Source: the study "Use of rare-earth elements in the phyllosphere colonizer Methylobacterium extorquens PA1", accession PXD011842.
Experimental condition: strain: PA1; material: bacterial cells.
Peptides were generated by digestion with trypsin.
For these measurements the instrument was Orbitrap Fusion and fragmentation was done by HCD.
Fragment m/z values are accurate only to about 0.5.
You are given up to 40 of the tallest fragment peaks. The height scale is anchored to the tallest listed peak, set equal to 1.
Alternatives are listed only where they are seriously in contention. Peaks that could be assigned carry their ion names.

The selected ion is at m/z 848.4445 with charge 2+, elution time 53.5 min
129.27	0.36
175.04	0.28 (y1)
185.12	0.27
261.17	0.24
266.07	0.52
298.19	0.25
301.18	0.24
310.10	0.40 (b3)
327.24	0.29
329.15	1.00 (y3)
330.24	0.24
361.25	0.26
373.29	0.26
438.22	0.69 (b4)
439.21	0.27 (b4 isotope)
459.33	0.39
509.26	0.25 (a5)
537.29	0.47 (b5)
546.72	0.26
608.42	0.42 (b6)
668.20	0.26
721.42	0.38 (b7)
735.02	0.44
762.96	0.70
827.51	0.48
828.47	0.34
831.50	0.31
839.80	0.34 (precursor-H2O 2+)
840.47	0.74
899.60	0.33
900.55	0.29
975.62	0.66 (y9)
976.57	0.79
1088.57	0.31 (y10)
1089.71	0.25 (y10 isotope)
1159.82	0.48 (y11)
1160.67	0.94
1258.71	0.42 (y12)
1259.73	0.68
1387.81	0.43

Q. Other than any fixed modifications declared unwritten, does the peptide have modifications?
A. No, none.

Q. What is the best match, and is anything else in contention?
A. ATHQVALGFVVEDGPR (confidence 99%)

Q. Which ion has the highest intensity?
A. The identity of the m/z 329.15 peak is y3: the last 3 residues (GPR), charge 1+.

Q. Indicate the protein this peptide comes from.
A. Outer membrane protein assembly factor BamA (bamA, A0A2N9ASX0), residues 345 to 360.